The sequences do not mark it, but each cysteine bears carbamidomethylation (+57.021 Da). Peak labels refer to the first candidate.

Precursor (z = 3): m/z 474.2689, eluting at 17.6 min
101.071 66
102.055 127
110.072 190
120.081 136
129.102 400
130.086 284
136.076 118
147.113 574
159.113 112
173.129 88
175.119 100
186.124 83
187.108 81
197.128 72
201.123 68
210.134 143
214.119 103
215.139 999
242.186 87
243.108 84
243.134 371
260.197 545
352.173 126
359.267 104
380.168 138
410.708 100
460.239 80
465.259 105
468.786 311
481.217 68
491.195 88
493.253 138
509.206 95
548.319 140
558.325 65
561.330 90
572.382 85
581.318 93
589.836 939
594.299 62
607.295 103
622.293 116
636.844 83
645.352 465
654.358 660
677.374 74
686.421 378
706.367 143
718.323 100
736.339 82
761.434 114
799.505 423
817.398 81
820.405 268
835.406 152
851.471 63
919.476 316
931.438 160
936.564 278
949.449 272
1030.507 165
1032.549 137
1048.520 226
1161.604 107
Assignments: y1 at 147.113, y2 at 260.197, y3 at 359.267, y5 at 572.382, y6 at 686.421, y7 at 799.505, y8 at 936.564, y8^2 at 468.786, y10^2 at 561.330, y11^2 at 589.836, y12^2 at 654.358, b2 at 243.134, b6 at 622.293, b11 at 1161.604, y1-H2O at 129.102, y1-NH3 at 130.086, y2-H2O at 242.186, y11-NH3^2 at 581.318, y12-H2O^2 at 645.352, a2 at 215.139, a6 at 594.299, int(NV-CO) at 186.124, int(NV) at 214.119, int(GGQ) at 243.108, int(GGQH) at 380.168, int(QHLN) at 493.253, Imm-Q at 101.071, Imm-E at 102.055, Imm-H at 110.072
ID: IEGGQHLNVNVLK [99%]
Modifications: none
Formula: C62H105N19O19
Calculated monoisotopic mass: 1419.7834 Da
Precursor mass error: +1.0 ppm
Bond coverage: 10 of 12
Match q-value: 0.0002
From protein: Autonomous glycyl radical cofactor (grcA, Q9KPK6)
Protein's organism: Vibrio cholerae
Measured neutral mass: 1419.785 Da
Residues whose order the peaks leave open: G4-Q5, V9-N10

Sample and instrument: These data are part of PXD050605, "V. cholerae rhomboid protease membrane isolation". Taxonomy: Vibrio cholerae O1 biovar El Tor str. N16961. Digestion: trypsin. The spectra were recorded on Orbitrap Fusion Lumos.